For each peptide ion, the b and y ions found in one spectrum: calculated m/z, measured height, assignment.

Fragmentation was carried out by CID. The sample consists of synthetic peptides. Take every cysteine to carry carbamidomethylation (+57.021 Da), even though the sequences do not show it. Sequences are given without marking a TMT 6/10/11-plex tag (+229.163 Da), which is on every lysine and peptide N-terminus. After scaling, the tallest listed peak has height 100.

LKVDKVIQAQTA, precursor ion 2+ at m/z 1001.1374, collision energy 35
<peaks>
343.254|5 b1
518.257|1 y5
544.337|5 y8^2+
651.385|1 y10^2+
685.971|30 b6^2+
700.512|11 b2
730.409|3 y7
742.513|55 b7^2+
799.581|66 b3
806.542|84 b8^2+
830.014|5 y11^2+
842.060|58 b9^2+
906.090|100 b10^2+
914.608|73 b4
956.614|53 b11^2+
1087.667|40 y8
1202.694|3 y9
1271.865|7 b5
1301.763|3 y10
1370.934|12 b6
1484.018|5 b7
1612.076|1 b8
1659.021|3 y11
1683.114|1 b9
</peaks>

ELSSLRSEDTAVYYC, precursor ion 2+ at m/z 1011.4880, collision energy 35
<peaks>
342.112|6 y2
359.213|4 b1
472.297|3 b2
505.175|5 y3
559.329|2 b3
566.314|3 b8^2+
604.244|1 y4
623.827|34 b9^2+
646.361|3 b4
674.351|10 b10^2+
709.870|26 b11^2+
759.445|56 b5
776.328|2 y6
832.385|3 y14^2+
840.936|100 b13^2+
915.546|4 b6
922.467|63 b14^2+
1131.621|5 b8
1246.648|23 b9
1263.531|3 y10
1347.695|3 b10
1376.615|2 y11
1418.732|8 b11
1463.647|2 y12
1517.801|22 b12
1550.679|4 y13
1663.763|5 y14
1680.864|11 b13
1843.927|2 b14
</peaks>

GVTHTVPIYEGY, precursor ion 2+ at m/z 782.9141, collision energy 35
<peaks>
386.260|1 b2
412.745|4 b6^2+
461.271|3 b7^2+
487.308|3 b3
517.813|12 b8^2+
531.209|6 y4
590.288|1 y10^2+
599.345|7 b9^2+
624.367|5 b4
663.866|20 b10^2+
692.377|12 b11^2+
725.414|13 b5
741.345|73 y6
824.483|100 b6
840.414|3 y7
1034.620|12 b8
1197.683|2 b9
</peaks>

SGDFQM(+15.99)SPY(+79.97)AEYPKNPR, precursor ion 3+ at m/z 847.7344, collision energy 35
<peaks>
272.172|7 y2
317.202|2 b1
374.224|2 b2
386.215|4 y3
420.766|19 y5^2+
489.251|43 b3
502.298|29 y6^2+
566.819|4 y7^2+
602.338|4 y8^2+
636.319|6 b4
723.853|7 y9^2+
743.473|2 y4
764.378|17 b5
772.379|47 y10^2+
815.895|100 y11^2+
840.525|8 y5
889.413|4 y12^2+
911.413|8 b6
998.445|14 b7
1003.589|8 y6
1026.976|38 y14^2+
1078.494|6 b14^2+
1084.490|1 y15^2+
1095.498|3 b8
1113.000|6 y16^2+
1132.631|3 y7
1135.516|22 b15^2+
1184.042|6 b16^2+
1203.668|2 y8
1446.698|1 y9
1538.607|5 b11
1543.751|3 y10
1701.671|3 b12
</peaks>

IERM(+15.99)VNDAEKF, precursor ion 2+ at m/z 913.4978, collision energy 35
<peaks>
523.344|25 y2
723.424|100 y4
830.958|12 b10^2+
1103.572|50 b7
</peaks>

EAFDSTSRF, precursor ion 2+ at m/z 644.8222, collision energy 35
<peaks>
359.213|10 b1
409.219|2 y3
430.250|7 b2
510.267|2 y4
562.283|27 b8^2+
577.318|8 b3
597.299|93 y5
692.345|100 b4
712.326|4 y6
779.377|7 b5
859.394|5 y7
880.425|7 b6
930.432|13 y8
967.457|6 b7
</peaks>